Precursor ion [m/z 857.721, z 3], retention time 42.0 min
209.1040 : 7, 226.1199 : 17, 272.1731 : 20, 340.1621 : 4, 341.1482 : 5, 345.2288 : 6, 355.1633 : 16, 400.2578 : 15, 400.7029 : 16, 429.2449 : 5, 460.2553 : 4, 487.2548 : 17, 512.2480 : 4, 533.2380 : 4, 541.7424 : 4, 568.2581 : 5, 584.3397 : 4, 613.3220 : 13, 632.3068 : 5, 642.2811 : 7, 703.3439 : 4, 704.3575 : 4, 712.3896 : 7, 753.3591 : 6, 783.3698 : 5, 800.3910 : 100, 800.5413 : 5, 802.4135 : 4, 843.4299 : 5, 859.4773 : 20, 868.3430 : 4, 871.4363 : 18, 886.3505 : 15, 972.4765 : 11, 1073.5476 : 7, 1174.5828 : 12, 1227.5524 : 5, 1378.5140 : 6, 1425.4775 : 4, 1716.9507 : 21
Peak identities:
345.2288	y3
460.2553	y4
632.3068	y6
703.3439	y7
800.3910	y8
400.7029	y8++
871.4363	y9
972.4765	y10
1174.5828	y12
886.3505	b8
783.3698	y8-NH3
868.3430	b8-H2O
226.1199	int. PQ
340.1621	int. PAGN
341.1482	int. DPQ
355.1633	int. PQE
512.2480	int. PAGNTA
642.2811	int. PQETGE
Candidate sequences:
  EDPQETGEPAGNTATTTAPAGDDAVR (prob. 90%)
Modifications: none; Intensity explained: 58%; Cleavages seen: 9 of 25; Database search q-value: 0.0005; Protein: Eukaryotic translation initiation factor 4E1 (eIF4E1, P48598); Location: 49-74; Species: Drosophila melanogaster; Neutral mass: 2570.141 Da; Residues the ladder does not order: E1-E8, P9-A14, G21-D22, A24-R26

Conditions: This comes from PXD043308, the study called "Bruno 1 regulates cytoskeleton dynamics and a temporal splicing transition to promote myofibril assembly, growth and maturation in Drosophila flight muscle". Derived from Drosophila melanogaster. Recorded for this sample: material: flight muscle. Proteins were digested with trypsin. The spectra come from Q Exactive HF, and fragmentation was by HCD.